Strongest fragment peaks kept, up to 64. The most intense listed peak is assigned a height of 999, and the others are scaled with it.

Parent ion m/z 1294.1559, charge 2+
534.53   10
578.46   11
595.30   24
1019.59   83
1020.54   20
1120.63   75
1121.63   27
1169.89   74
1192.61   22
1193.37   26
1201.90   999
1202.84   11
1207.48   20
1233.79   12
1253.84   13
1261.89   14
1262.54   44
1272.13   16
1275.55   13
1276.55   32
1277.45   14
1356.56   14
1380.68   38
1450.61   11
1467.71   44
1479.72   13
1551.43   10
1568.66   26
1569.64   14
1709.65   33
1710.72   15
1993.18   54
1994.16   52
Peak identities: 1019.59 y9+; 1120.63 y10+; 1380.68 y12+; 1993.18 y18+; 1201.90 y22++; 595.30 b6+; 1467.71 b14+; 1568.66 b15+; 1192.61 y22-H2O++; 1020.54 y9+ 13C; 1121.63 y10+ 13C; 1569.64 b15+ 13C; 1994.16 y18+ 13C
Candidate sequences:
- ANPPSQPSVTEVM(ox)ITPTTADFIVR (0.90)
Modified residues: oxidation on M13
Calculated monoisotopic mass: 2586.3000 Da
Bonds covered: 5 of 23
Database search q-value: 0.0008
Measured neutral mass: 2586.297 Da

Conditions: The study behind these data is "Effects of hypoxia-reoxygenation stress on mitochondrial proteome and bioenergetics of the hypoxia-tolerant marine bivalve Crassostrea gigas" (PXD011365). The sample originates from Magallana gigas. Peptides were produced with trypsin as the protease. Fragmentation was done with CID. Expect fragment mass errors of up to 0.5 m/z.